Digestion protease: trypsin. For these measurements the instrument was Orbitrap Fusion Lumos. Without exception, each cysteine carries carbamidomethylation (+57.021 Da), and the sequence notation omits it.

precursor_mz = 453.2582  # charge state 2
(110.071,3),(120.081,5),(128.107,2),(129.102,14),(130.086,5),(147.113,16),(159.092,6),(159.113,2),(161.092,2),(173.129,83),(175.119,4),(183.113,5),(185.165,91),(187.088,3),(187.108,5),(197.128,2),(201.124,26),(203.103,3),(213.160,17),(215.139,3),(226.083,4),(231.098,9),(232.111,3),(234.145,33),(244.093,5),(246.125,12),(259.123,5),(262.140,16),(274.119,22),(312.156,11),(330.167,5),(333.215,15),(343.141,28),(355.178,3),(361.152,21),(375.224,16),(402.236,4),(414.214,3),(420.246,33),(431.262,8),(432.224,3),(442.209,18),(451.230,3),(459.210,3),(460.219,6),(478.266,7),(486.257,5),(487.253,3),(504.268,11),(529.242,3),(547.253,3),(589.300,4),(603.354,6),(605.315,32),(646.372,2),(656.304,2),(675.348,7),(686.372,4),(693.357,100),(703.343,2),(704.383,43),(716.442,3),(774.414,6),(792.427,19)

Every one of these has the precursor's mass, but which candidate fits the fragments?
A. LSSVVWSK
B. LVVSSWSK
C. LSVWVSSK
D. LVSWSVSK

The answer is D. Ion matches (b and y): 4 for A, 5 for B, 5 for C and 7 for D.

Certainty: 99%
Ions assigned: y6 at 693.36; a2 at 185.17; y4 at 420.25; y2 at 234.15; internal-SWS-H2O at 343.14; internal-SW at 274.12; internal-SWS at 361.15; y7 at 792.43; b2 at 213.16; y1 at 147.11; y3 at 333.22; y1-H2O at 129.10; internal-SW-CO at 246.13; y6-H2O at 675.35; internal-VSWS at 460.22; y7-H2O at 774.41; imm(W) at 159.09; y1-NH3 at 130.09; internal-VS at 187.11; y5-NH3 at 589.30; y4-H2O at 402.24; internal-VS-CO at 159.11
Another precursor seems to contribute: SLVTELDK (2+), giving b2 at 201.12; y2 at 262.14; y3 at 375.22; y4 at 504.27; y5 at 605.32; y6 at 704.38